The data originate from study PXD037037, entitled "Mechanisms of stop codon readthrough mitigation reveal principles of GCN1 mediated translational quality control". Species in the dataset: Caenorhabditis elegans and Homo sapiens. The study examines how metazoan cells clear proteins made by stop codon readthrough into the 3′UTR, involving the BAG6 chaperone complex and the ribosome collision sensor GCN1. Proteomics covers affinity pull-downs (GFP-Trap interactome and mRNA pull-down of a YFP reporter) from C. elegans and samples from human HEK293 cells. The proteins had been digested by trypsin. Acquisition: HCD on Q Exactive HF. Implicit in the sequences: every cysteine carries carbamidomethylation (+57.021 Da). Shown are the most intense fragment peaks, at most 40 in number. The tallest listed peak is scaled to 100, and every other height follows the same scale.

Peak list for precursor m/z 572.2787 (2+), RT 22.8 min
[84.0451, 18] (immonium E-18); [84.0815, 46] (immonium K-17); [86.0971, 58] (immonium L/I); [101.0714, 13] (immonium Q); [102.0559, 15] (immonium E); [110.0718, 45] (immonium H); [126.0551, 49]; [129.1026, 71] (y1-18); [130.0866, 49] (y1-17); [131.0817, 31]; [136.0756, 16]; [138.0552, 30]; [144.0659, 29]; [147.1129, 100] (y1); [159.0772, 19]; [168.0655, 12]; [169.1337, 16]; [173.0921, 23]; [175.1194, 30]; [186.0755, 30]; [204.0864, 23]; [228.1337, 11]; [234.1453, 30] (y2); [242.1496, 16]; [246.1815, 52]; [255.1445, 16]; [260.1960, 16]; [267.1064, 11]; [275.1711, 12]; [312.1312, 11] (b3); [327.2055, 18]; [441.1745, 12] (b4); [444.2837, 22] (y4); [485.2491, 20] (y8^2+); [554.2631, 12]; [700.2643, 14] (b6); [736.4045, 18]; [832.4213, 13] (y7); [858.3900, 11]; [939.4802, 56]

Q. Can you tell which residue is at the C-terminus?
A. Lysine, written K.

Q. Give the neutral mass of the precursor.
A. Neutral mass = 2 × (m/z − 1.00728) = 1142.543 Da.

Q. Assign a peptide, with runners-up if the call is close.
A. SSHEMQPLSK (firm)

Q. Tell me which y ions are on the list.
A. y1, y2, y4, y7 and y8.

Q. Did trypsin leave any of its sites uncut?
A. No.

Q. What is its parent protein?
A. Major facilitator superfamily (MFS) profile domain-containing protein (CELE_Y82E9BR.16, Q9BKR9, Caenorhabditis elegans), residues 560 to 569; the same sequence is also encoded elsewhere (other genes: 1).